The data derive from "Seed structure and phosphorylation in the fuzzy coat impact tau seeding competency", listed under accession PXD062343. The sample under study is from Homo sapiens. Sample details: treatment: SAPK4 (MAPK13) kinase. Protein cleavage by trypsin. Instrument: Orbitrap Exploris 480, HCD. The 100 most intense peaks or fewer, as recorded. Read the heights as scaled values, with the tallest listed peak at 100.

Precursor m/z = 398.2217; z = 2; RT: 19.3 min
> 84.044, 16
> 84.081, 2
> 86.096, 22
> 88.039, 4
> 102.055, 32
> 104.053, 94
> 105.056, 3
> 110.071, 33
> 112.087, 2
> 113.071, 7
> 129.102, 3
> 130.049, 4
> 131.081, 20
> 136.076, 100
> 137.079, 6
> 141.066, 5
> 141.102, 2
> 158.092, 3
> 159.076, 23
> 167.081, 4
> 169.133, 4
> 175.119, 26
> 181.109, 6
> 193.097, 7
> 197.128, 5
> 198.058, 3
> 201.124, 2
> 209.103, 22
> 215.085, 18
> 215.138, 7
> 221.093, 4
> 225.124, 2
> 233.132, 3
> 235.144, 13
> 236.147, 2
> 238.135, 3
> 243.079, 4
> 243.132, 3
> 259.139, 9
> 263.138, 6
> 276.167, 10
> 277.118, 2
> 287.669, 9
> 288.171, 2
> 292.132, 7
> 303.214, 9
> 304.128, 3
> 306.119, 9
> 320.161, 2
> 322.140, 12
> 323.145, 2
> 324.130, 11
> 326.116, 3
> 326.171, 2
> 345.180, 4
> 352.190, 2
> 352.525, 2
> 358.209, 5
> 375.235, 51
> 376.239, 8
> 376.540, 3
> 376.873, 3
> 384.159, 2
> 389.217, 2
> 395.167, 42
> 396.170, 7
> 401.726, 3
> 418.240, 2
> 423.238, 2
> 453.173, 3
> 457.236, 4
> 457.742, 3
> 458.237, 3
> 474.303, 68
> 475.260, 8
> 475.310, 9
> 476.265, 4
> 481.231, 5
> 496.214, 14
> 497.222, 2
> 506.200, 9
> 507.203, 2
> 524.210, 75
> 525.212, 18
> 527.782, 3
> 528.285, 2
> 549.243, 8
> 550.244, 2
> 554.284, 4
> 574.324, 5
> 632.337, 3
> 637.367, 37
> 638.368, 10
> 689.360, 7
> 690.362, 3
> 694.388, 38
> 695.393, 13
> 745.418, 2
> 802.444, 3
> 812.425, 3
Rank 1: TGYVVTR
Match probability: 99%
Calculated monoisotopic mass: 794.4287 Da
Mass error: +0.2 ppm
Backbone bonds with an ion: 6 of 6
Matched peaks:
| m/z | ion |
|---|---|
| 136.076 | imm(Y) |
| 474.303 | y4 |
| 375.235 | y3 |
| 694.388 | y6 |
| 637.367 | y5 |
| 175.119 | y1 |
| 159.076 | b2 |
| 131.081 | a2 |
| 695.393 | y6 13C |
| 322.140 | b3 |
| 276.167 | y2 |
| 638.368 | y5 13C |
| 259.139 | y2-NH3 |
| 475.310 | y4 13C |
| 376.239 | y3 13C |
| 137.079 | imm(Y) 13C |
| 141.066 | b2-H2O |
| 358.209 | y3-NH3 |
| 304.128 | b3-H2O |
| 158.092 | y1-NH3 |
| 112.087 | imm(R-NH3) |
| 320.161 | int. GYV |
| 323.145 | b3 13C |
| 389.217 | p-H2O^2+ |